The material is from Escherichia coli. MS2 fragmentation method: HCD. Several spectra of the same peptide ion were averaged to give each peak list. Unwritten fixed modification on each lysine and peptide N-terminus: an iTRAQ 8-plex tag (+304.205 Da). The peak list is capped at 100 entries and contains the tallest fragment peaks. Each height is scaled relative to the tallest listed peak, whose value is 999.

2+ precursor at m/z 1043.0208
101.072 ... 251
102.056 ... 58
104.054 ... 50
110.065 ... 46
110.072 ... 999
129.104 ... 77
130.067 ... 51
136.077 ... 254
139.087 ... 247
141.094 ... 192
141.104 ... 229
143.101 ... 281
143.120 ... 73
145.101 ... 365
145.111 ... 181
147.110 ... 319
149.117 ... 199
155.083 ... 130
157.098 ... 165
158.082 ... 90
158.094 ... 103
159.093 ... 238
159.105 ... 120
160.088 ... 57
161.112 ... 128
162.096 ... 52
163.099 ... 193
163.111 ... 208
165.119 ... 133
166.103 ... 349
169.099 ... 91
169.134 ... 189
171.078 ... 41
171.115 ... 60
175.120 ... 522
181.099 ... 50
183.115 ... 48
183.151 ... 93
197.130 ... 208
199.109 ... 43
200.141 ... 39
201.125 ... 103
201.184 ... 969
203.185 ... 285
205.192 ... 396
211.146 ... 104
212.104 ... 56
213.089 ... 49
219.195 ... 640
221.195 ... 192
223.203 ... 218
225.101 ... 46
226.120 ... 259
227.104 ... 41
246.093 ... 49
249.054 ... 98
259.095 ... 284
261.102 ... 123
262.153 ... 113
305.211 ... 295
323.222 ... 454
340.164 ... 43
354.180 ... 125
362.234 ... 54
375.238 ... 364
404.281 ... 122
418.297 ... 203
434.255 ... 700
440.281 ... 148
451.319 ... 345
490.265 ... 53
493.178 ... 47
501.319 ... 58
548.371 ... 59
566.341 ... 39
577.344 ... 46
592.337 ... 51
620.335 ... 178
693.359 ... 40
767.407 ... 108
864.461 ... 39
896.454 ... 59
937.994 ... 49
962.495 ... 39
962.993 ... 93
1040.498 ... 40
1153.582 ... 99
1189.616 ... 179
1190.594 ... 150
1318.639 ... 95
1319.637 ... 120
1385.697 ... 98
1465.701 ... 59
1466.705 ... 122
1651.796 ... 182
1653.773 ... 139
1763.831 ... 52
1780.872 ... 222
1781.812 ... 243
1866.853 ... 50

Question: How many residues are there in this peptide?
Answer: Peptide length = 14 residues.

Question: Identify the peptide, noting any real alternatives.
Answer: EWFESGLQQWDISR (prob. 99%)

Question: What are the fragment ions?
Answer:
101.072,Imm-Q
102.056,Imm-E
158.094,y1-17
159.093,Imm-W
175.120,y1
262.153,y2
305.211,cleaved tag
375.238,y3
434.255,b1
490.265,y4
592.337,a2
620.335,b2
767.407,b3
896.454,b4
1040.498,b6
1153.582,b7
1189.616,y10
1318.639,y11
1319.637,y11 13C
1465.701,y12
1651.796,y13

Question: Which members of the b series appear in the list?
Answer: b1, b2, b3, b4, b6 and b7.

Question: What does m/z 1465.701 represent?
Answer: At m/z 1465.701 the ion is y12, which denotes the last 12 residues (FESGLQQWDISR), charge 1+.